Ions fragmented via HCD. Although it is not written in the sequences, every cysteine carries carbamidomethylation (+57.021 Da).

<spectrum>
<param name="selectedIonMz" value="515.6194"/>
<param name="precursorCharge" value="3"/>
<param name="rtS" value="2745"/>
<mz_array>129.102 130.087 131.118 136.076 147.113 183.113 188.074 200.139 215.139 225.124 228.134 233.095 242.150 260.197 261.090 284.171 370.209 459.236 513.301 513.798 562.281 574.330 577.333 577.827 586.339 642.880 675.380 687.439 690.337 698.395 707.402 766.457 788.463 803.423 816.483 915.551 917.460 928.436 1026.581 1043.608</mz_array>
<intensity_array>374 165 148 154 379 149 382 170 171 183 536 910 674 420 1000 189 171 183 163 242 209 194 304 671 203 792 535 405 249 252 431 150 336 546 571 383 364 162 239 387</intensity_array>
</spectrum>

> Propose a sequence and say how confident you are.
MELQQVEGLKKEL
Confidence in the match: firm, 99%

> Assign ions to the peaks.
233.10 a2 | 242.15 int LQ | 261.09 b2 | 370.21 int LQQ | 513.30 y9-H2O 2+ | 513.80 y9-NH3 2+ | 577.33 y10-H2O 2+ | 577.83 y10-NH3 2+ | 586.34 y10 2+ | 642.88 y11 2+ | 687.44 y6 | 698.40 y12-H2O 2+ | 707.40 y12 2+ | 816.48 y7 | 915.55 y8 | 1026.58 y9-NH3 | 1043.61 y9
Likely interfering peptide: INLQMFHK, charge 2, m/z 515.78; its peaks: 147.11 y1 | 228.13 b2 | 284.17 y2 | 562.28 y4 | 690.34 y5 | 803.42 y6 | 917.46 y7